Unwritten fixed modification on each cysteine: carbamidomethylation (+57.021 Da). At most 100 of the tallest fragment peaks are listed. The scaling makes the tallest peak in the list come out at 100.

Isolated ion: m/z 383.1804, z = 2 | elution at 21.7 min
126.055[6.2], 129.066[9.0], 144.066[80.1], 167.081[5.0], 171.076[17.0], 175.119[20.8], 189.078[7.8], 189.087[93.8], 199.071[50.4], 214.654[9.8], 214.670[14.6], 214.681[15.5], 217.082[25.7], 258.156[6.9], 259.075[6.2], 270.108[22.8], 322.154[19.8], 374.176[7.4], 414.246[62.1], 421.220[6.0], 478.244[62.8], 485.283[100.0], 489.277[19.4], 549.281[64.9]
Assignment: DTAGVM[Oxidation]R, 99%
Modified residues: oxidation on M6 | Chemical formula: C29H52N10O12S | Cleavages seen: 5 of 6 | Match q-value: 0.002 | Protein's organism: Mus musculus | Precursor neutral mass: 764.346 Da | Order not shown by the fragments: D1-T2
Peak annotations: 129.066 [int(AG)], 175.119 [y1], 189.087 [a2], 199.071 [b2-H2O], 217.082 [b2], 258.156 [y2-CH4SO], 270.108 [b3-H2O], 322.154 [y2], 374.176 [parent-H2O²⁺], 414.246 [y4-CH4SO], 421.220 [y3], 478.244 [y4], 485.283 [y5-CH4SO], 549.281 [y5]

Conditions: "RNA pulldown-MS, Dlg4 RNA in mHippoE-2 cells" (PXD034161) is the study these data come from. The material is from Mus musculus. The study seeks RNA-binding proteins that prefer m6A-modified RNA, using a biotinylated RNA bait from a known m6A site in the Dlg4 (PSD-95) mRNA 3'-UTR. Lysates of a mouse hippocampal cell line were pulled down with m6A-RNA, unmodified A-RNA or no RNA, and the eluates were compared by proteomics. Experimental condition: strain: mHippoE-2; material: hippocampal cell line lysate; extract: RNA pulldown, streptavidin-agarose, biotin elution. Proteolysis was carried out with trypsin. These spectra were measured on Q Exactive HF.